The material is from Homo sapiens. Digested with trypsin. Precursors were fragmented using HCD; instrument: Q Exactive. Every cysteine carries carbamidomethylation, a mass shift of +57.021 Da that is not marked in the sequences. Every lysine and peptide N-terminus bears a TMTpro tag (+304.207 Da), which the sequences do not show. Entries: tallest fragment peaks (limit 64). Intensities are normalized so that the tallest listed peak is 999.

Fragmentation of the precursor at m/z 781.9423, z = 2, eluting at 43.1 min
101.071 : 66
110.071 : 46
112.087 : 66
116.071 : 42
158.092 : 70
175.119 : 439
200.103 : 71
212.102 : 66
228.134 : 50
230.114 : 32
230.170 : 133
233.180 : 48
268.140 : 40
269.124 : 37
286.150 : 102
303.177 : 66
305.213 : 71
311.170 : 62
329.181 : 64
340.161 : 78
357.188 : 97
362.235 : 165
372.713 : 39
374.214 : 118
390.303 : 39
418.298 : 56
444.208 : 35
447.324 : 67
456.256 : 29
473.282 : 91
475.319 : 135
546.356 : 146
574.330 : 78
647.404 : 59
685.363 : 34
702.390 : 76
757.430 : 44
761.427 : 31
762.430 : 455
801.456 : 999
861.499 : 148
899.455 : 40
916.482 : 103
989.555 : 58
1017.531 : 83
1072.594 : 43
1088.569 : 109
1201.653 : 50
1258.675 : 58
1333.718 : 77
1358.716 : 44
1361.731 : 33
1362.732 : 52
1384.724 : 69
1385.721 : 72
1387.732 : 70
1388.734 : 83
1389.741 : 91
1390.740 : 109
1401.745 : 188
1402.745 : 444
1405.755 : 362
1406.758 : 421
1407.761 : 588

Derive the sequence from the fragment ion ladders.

The uncharged mass of the precursor at m/z 781.9423 (2+) is 1561.870 Da.

Reading the y ions from the C-terminus, with water plus a proton (19.018) as the start:
y1 175.119: +156.101 = R
y2 303.177: +128.058 = Q
y3 374.214: +71.037 = A
y4 473.282: +99.068 = V
y5 574.330: +101.048 = T
y6 702.390: +128.060 = Q
y7 801.456: +99.066 = V
y8 916.482: +115.026 = D
y9 1017.531: +101.049 = T
y10 1088.569: +71.038 = A
y11 1201.653: +113.084 = L/I
MH+ - last y ion: 361.22 = G with the terminal +304.21

b series (read from the N-terminus; start 1.007, a proton):
b1 362.235: +361.228 = G with the terminal +304.21
b2 475.319: +113.084 = L/I
b3 546.356: +71.037 = A
b4 647.404: +101.048 = T
b5 762.430: +115.026 = D
b6 861.499: +99.069 = V
b7 989.555: +128.056 = Q

The matched peptide is GLATDVQTVAQR, calculated mass 1561.875 Da. The masses do not tell L from I, so that choice is not read from the ladders.

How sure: firm, 99%
Interpreted peaks: 175.119 is y1, 303.177 is y2, 374.214 is y3, 473.282 is y4, 574.330 is y5, 702.390 is y6, 801.456 is y7, 916.482 is y8, 1017.531 is y9, 1088.569 is y10, 1201.653 is y11, 362.235 is b1, 475.319 is b2, 546.356 is b3, 647.404 is b4, 762.430 is b5, 861.499 is b6, 989.555 is b7, 158.092 is y1-NH3, 286.150 is y2-NH3, 357.188 is y3-NH3, 456.256 is y4-NH3, 685.363 is y6-NH3, 899.455 is y8-NH3, 1072.594 is b8-H2O, 447.324 is a2, 200.103 is internal-AQ, 212.102 is internal-QT-H2O, 228.134 is internal-VQ, 230.114 is internal-QT, 311.170 is internal-VQT-H2O, 329.181 is internal-VQT, 444.208 is internal-TDVQ, 101.071 is Imm-Q, 112.087 is Imm-R-NH3, 305.213 is cleaved tag